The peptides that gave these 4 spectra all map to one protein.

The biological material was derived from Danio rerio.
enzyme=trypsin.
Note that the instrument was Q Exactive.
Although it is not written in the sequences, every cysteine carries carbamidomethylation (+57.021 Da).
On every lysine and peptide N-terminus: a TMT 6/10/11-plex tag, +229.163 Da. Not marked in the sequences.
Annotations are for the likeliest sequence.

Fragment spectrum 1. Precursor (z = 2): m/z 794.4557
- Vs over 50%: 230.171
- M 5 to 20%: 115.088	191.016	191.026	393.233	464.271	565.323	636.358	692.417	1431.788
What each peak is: y5 (692.417) | b1 (393.233) | b2 (464.271) | b3 (565.323) | b4 (636.358) | intact tag (230.171)
Proposed peptide: YATALFSAASK (99%)

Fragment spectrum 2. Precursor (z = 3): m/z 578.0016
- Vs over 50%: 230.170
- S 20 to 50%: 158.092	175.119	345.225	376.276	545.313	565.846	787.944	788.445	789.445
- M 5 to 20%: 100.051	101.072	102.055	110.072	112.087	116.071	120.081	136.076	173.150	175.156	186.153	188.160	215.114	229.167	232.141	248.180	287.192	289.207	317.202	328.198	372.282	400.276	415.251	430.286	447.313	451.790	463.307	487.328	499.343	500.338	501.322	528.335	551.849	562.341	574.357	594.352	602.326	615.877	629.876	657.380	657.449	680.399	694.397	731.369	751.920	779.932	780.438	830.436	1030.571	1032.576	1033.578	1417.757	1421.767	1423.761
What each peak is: y1 (175.119) | y2 (232.141) | y3 (345.225) | y5 (602.326) | y6 (731.369) | y7 (830.436) | y8++ (594.352) | b1 (317.202) | b2 (430.286) | b3 (545.313) | b4++ (451.790) | b5++ (501.322) | b6++ (565.846) | b7++ (629.876) | b8++ (694.397) | y1-NH3 (158.092) | y2-NH3 (215.114) | y3-NH3 (328.198) | a1 (289.207) | imm(Q) (101.072) | imm(E) (102.055) | imm(R-NH3) (112.087) | intact tag (230.170)
Proposed peptide: SLDKVEQELGR (99%)

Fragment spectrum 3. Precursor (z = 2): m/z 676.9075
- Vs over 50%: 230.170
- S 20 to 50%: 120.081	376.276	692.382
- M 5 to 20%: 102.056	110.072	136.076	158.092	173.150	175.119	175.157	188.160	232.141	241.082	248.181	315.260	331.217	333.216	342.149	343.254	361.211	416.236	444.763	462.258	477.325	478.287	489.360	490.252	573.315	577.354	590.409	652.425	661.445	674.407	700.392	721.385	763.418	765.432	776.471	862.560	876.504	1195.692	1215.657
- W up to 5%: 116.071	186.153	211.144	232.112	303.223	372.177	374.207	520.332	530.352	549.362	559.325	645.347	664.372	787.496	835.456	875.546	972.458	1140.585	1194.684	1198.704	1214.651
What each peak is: y1 (376.276) | y2 (477.325) | y3 (590.409) | y4 (661.445) | y5 (776.471) | y6 (875.546) | b1 (331.217) | b2 (478.287) | b3 (577.354) | b4 (692.382) | b5 (763.418) | b6 (876.504) | a1 (303.223) | a3 (549.362) | imm(F) (120.081) | intact tag (230.170)
Proposed peptide: TFVDALTK (99%)

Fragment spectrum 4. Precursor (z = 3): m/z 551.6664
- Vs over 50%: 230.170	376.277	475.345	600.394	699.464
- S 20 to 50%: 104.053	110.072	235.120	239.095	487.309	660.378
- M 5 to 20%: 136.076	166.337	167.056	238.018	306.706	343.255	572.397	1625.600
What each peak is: y1 (376.277) | y2 (475.345) | y3++ (306.706) | b1 (343.255) | b3 (487.309) | b4 (600.394) | b5 (699.464) | a4 (572.397) | internal-PH (235.120) | imm(M) (104.053) | imm(H) (110.072) | intact tag (230.170)
Proposed peptide: LSGIVMNPHVK (99%)

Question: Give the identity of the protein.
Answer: ATP synthase peripheral stalk subunit OSCP, mitochondrial (atp5po, Q6DRD1).

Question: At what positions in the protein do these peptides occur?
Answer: YATALFSAASK (38-48), SLDKVEQELGR (51-61), LSGIVMNPHVK (71-81), TFVDALTK (88-95).

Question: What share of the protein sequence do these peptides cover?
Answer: 20% of the sequence (41 out of 209 residues).